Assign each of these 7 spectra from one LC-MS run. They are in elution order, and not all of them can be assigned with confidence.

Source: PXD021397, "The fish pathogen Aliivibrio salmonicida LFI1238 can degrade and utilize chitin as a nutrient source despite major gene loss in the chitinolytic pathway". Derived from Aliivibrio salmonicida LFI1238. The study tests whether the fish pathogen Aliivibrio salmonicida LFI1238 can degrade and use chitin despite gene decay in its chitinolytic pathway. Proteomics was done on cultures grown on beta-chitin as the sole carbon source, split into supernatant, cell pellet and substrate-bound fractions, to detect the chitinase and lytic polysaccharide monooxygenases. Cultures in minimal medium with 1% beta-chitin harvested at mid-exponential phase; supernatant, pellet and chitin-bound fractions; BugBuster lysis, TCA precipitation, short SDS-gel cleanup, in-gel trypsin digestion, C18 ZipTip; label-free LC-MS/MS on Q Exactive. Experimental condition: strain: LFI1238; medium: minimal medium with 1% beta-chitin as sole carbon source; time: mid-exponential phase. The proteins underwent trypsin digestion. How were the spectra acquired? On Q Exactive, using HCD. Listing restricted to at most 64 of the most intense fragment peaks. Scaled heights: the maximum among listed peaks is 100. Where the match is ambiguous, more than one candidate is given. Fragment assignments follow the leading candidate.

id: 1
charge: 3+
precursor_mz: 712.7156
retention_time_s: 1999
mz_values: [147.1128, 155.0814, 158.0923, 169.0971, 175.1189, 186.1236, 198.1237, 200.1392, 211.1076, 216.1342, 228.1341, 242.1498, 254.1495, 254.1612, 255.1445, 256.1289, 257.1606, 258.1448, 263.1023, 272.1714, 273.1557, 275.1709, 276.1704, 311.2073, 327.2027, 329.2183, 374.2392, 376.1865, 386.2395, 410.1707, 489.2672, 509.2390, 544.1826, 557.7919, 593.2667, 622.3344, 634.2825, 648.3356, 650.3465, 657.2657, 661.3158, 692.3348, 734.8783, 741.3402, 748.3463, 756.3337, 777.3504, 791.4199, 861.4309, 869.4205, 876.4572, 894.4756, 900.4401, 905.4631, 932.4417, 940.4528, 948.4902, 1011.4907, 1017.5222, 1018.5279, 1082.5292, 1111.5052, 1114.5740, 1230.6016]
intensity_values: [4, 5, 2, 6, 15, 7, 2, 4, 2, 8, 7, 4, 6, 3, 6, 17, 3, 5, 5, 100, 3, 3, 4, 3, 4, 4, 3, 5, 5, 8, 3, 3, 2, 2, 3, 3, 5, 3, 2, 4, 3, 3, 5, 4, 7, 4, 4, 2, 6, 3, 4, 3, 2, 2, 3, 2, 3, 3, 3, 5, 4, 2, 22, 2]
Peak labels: y11 = 1114.57, b2-NH3 = 256.13, int(FDF) = 410.17, y7 = 748.35, int(PGV) = 254.15, b2-H2O = 255.14, y8 = 861.43, b3 = 386.24, y2-NH3 = 258.14, int(IFD) = 376.19, b7-H2O = 876.46, y1 = 147.11, b5 = 648.34, y10 = 1017.52, y2 = 275.17, y2-H2O = 257.16, y6 = 661.32, y4 = 489.27, int(FDFV) = 509.24, b7 = 894.48, y3 = 374.24, b2 = 273.16, y11++ = 557.79
Possible sequences:
1) [+57.0215]-SKIFDFVKPGVISGDDVQK [65%]
2) SK[+57.0215]IFDFVKPGVISGDDVQK [5%]
3) another sequence or form [30%]

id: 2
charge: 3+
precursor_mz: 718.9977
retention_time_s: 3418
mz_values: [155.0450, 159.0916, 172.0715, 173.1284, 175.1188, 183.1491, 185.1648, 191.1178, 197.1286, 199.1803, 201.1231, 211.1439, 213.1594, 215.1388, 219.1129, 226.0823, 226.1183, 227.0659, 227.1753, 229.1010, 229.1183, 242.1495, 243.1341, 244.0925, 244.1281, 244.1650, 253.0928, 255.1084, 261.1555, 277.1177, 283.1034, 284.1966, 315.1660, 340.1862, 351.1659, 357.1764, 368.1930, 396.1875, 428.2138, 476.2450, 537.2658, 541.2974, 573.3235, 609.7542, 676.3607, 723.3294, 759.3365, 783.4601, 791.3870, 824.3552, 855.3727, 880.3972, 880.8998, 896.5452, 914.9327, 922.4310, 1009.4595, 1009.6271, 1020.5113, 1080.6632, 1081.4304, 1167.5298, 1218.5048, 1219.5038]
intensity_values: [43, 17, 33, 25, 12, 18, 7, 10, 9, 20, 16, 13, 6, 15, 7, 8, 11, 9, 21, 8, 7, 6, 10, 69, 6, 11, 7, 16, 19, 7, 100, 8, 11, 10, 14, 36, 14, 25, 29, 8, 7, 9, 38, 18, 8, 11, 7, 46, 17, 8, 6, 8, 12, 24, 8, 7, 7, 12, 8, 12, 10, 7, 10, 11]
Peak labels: b3 = 283.10, b2 = 155.05, b4 = 396.19, y2 = 261.16, y10++ = 609.75, Imm-W = 159.09, a3 = 255.11, a4 = 368.19, y14++ isotope = 880.90, y6 = 723.33, y10 isotope = 1219.50, y10 = 1218.50, y14++ = 880.40, y4 = 537.27, y12++ = 759.34, y2-NH3 = 244.13
Possible sequences:
1) GN[-17.0265]QILEWLHDQDGEFENK [45%]
2) GNQ[-17.0265]ILEWLHDQDGEFENK [25%]
3) another sequence or form [30%]

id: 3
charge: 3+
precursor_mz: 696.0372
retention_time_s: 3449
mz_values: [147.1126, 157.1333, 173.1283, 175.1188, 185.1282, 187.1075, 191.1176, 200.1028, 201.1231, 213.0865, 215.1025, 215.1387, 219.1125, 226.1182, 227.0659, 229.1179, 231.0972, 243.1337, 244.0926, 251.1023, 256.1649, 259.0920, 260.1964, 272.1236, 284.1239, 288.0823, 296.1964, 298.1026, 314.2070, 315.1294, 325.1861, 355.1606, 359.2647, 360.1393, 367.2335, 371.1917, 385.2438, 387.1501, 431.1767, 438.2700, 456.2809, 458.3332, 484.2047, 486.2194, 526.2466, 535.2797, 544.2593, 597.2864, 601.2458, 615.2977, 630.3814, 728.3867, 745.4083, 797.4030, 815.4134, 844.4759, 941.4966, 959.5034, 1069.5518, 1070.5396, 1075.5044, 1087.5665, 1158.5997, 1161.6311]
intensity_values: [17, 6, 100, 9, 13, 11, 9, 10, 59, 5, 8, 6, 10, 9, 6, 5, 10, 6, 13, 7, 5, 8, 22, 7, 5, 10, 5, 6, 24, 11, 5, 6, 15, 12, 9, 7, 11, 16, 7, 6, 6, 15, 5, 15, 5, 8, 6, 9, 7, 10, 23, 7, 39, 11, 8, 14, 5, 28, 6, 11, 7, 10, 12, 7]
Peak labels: a2 = 173.13, b2 = 201.12, y7 = 745.41, y9 = 959.50, b3 = 314.21, y6 = 630.38, y2 = 260.20, y1 = 147.11, int(DVN[+0.9840]G) = 387.15, y4 = 458.33, y3 = 359.26, y8 = 844.48, int(QD) = 244.09, int(LA) = 185.13, int(TEE) = 360.14, y11 = 1158.60, int(AQD) = 315.13, b8-H2O = 797.40, y10-NH3 = 1070.54, b4 = 385.24, int(DV-CO) = 187.11, int(N[+0.9840]GD) = 288.08, int(AQ) = 200.10, int(TE) = 231.10, y10 = 1087.57, b4-H2O = 367.23, int(DV) = 215.10, b8 = 815.41, int(EE) = 259.09, y10-H2O++ = 535.28, y7-NH3 = 728.39, int(VN[+0.9840]G) = 272.12, int(GDVV) = 371.19, int(ATEE) = 431.18, int(LA-CO) = 157.13, int(EL-CO) = 215.14, b5-H2O = 438.27, b5 = 456.28, int(EL) = 243.13, y10-H2O = 1069.55, b3-H2O = 296.20, y9-H2O = 941.50, int(LAA) = 256.16, int(TE-H2O) = 213.09
Possible sequences:
1) SILAATEELAQDVN[+0.9840]GDVVIK [99%]
Error: +2.7 ppm; Bond coverage: 15 of 19; Order not shown by the fragments: S1-I2, T6-E8, G15-D16

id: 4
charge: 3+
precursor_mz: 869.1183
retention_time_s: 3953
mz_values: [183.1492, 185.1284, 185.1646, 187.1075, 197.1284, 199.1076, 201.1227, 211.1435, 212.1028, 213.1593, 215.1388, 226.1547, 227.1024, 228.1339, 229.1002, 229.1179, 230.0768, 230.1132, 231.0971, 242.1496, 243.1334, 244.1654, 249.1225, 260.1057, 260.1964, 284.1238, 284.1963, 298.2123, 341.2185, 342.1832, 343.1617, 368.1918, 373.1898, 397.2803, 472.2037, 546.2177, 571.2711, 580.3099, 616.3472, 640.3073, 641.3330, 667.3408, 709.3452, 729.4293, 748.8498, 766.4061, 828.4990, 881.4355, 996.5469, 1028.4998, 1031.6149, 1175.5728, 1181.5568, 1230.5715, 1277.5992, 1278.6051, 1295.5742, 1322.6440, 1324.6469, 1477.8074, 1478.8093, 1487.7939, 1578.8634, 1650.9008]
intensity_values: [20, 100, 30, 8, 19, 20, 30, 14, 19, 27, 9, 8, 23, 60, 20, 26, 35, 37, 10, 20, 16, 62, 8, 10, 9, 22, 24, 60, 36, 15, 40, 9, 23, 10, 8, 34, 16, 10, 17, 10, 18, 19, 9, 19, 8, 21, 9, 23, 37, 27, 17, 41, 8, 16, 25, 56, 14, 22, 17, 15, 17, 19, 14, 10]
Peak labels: y2 = 244.17, b2 = 228.13, b3 = 341.22, y6 = 729.43, y5 = 616.35, y7 = 828.50, y2-H2O = 226.15
Possible sequences:
1) VQLISSTEEMPEGFDLVIMQIPK picked at isotope +1 [90%]
Bond coverage: 6 of 22; Order not shown by the fragments: V1-Q2, I4-L16, M19-I21, P22-K23

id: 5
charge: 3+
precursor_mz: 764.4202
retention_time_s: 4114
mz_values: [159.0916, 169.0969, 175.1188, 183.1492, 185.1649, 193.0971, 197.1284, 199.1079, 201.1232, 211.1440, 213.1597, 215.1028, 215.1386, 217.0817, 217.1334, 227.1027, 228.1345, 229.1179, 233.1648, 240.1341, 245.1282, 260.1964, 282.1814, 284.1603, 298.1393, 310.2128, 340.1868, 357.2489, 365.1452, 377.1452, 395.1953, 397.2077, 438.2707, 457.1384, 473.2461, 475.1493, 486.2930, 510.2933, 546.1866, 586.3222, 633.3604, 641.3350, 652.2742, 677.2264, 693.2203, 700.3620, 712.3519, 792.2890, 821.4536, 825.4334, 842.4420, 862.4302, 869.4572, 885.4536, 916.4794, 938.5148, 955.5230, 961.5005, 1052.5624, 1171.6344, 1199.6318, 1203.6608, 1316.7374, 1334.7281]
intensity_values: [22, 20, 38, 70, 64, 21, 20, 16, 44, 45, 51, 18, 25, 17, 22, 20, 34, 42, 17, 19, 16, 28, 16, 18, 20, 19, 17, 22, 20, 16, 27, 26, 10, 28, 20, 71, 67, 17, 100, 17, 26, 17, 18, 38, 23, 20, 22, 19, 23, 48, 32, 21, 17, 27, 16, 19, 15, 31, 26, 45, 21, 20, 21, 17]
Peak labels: y4 = 486.29, y10 = 1171.63, y8 = 961.50, y2 = 260.20, y5 = 633.36, y7 = 862.43, b2-H2O = 240.13, y10++ = 586.32, b8-H2O = 916.48
Possible sequences:
1) EKTFLDTVLAPIVNDFPELK picked at isotope +2 [90%]
Bond coverage: 6 of 19; Order not shown by the fragments: E1-A10, P11-I12, N14-D15, P17-E18, L19-K20

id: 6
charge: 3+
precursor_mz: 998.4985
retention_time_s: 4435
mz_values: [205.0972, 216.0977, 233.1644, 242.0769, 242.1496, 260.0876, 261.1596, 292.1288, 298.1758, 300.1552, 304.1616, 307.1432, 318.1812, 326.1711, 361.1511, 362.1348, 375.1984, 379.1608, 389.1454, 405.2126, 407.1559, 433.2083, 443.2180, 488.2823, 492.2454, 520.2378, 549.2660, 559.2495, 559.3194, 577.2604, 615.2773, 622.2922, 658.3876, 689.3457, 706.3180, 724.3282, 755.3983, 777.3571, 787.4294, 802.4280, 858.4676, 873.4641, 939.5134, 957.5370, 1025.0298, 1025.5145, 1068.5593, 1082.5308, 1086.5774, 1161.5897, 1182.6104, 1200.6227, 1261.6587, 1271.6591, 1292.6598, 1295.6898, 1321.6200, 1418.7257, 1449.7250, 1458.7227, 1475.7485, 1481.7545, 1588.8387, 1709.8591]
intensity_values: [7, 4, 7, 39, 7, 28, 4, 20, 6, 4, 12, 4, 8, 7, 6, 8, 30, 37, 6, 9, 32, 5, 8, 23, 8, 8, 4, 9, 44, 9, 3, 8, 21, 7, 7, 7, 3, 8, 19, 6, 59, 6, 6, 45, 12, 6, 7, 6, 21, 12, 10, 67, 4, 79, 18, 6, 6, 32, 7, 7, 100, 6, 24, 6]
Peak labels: no assignments
Possible sequences: none found

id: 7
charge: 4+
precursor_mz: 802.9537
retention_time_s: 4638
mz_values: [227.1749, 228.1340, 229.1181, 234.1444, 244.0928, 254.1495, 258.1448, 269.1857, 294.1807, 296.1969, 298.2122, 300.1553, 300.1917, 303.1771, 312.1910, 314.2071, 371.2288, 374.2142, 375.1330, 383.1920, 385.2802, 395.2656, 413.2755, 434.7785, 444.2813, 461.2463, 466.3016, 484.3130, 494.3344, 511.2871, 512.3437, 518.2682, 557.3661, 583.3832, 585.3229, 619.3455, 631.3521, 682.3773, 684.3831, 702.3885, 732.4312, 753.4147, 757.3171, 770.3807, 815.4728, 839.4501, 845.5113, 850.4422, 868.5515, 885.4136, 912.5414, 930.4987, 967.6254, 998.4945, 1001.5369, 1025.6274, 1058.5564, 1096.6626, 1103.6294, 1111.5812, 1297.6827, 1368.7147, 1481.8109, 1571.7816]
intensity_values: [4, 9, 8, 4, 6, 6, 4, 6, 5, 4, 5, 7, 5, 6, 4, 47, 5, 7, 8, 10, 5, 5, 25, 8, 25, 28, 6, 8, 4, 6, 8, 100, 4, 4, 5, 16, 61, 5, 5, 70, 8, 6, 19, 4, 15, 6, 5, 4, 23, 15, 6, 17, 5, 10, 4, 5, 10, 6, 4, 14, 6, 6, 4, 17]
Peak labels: y5 = 518.27, y7 = 702.39, y6 = 631.35, b3 = 314.21, y4 = 461.25, b4 = 413.28, y9 = 930.50, y16 = 1571.78, y8 = 815.47, int(PVGE) = 383.19, y11 = 1058.56, int(GEMG) = 375.13, int(DL) = 229.12, b5 = 512.34, int(ADI) = 300.16, y3 = 374.21, int(PVG) = 254.15, b11 = 1096.66, b9 = 912.54, int(GAD) = 244.09, y2 = 303.18, a4 = 385.28, b10 = 1025.63, int(SVL) = 300.19, int(VVAT) = 371.23, b4-H2O = 395.27, y7-H2O = 684.38, int(VVV) = 298.21, y10 = 1001.54, b5-H2O = 494.33, b3-H2O = 296.20, y17++ = 850.44, int(LL) = 227.17, int(ASV) = 258.14, b6 = 583.38
Possible sequences:
1) TLVVVATDLLASVLLKPVGEMGADIAIGSAQR picked at isotope +1 [99%]
Bond coverage: 19 of 31; Order not shown by the fragments: T1-V3, T7-L9, S12-L15, P17-M21, Q31-R32